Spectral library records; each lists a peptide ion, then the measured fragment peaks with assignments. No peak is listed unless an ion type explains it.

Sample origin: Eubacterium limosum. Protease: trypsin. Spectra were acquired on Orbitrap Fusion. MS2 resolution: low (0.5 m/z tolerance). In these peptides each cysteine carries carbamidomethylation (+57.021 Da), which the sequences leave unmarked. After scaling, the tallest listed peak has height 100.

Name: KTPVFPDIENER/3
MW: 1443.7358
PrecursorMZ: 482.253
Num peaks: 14
230.17 8 b2+
418.11 39 y3+
426.20 12 b4+
436.92 100 y7++
450.04 20 b8++
510.50 16 y8++
514.47 22 b9++
547.21 33 y4+
548.34 15 y4+ M+1
555.38 10 b5-H2O+
573.36 33 b5+
574.37 13 b5+ M+1
608.44 11 y10++
785.49 13 b7+
Certainty: confident